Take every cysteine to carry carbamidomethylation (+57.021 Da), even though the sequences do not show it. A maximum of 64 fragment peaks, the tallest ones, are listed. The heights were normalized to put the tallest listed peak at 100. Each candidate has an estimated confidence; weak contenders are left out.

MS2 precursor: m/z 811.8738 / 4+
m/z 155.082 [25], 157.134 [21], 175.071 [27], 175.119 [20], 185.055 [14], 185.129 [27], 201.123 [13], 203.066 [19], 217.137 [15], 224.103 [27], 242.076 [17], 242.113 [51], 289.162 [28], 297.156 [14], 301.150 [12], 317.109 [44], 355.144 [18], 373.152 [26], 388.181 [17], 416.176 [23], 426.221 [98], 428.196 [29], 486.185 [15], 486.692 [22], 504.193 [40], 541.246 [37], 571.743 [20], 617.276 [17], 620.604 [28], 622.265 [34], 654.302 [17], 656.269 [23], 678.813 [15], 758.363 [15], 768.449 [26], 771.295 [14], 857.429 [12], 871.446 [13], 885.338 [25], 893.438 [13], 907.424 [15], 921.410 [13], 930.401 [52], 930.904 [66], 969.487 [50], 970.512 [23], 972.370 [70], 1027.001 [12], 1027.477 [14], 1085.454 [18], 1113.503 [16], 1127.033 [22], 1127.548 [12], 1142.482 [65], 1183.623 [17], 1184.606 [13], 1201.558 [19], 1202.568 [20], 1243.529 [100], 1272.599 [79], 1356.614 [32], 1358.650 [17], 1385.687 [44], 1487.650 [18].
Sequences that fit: {"DSGGVVGPHTFFALPGSMMITGLSNDDDHGGR": "99%"}
PTMs: none; Matched intensity: 78%; Bond coverage: 20 of 31; Taxon: Ruegeria pomeroyi; Order not fixed by the main ion series: D1-S2, V6-T10, P15-M18
Ions assigned: 1243.529: y12, 426.221: y4, 1272.599: b13, 972.370: y9, 930.904: y18(2+) iso1, 1142.482: y11, 930.401: y18(2+), 242.113: internal-PGS, 317.109: b4, 1385.687: b14, 504.193: internal-PGSMM, 541.246: y5, 622.265: y12(2+), 1356.614: y13, 620.604: y18(3+), 289.162: y3, 224.103: internal-PGS-H2O, 175.071: a2, 185.129: internal-AL, 373.152: internal-PGSM, 885.338: y8, 155.082: internal-GP, 656.269: y6, 416.176: b5, 486.692: y9(2+), 157.134: internal-AL-CO, 175.119: y1, 571.743: y11(2+), 1202.568: b12 iso1, 203.066: b2, 1201.558: b12, 1487.650: y14, 1085.454: y10, 617.276: internal-PGSMMI, 242.076: b3-H2O, 388.181: a5, 678.813: y13(2+), 907.424: b10, 185.055: b2-H2O, 771.295: y7, 201.123: internal-LS, 301.150: internal-SGGV

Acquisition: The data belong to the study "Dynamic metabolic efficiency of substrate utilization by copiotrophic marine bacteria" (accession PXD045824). The study's record names Alteromonas macleodii and Ruegeria pomeroyi DSS-3. Conditions of this sample: strain: DSS-3; material: cells; medium: glucose + acetate. The peptides result from digestion with trypsin. The measurements were made on Orbitrap Fusion.